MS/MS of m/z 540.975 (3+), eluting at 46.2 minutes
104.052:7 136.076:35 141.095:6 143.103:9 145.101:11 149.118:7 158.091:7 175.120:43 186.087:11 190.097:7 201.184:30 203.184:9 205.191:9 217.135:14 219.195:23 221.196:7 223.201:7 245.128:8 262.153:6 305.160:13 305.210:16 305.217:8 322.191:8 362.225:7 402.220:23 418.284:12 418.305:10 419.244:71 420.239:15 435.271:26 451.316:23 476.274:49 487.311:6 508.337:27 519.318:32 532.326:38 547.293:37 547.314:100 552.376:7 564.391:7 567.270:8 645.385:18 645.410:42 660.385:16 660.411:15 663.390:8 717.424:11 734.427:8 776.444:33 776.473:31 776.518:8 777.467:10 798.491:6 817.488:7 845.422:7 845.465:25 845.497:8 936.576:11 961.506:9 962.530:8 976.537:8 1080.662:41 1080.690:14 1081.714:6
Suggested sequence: [+304.2054]-GGGAIGQMLLPFR
Match probability: 99%
PTMs: an iTRAQ 8-plex tag on the N-terminus
Observed mass: 1619.903 Da
Order not shown by the fragments: G1-G3
What each peak is:
- 547.314: b4
- 419.244: y3
- 476.274: b3
- 175.120: y1
- 645.410: y5
- 532.326: y4
- 776.444: y6
- 519.318: a4
- 845.465: b7
- 402.220: y3-NH3
- 660.411: b5
- 217.135: internal-PF-CO
- 305.160: y2-NH3
- 717.424: b6
- 186.087: internal-GQ
- 322.191: y2
- 245.128: internal-PF
- 976.537: b8
- 817.488: a7
- 104.052: immonium M
- 158.091: y1-NH3

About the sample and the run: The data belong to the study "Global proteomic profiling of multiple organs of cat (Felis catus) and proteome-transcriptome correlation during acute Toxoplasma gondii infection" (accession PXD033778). Sample source (organism): Felis catus. The sample: time: 7 days post-infection. Proteins were cut into peptides with trypsin. The peptides were measured on TripleTOF 5600.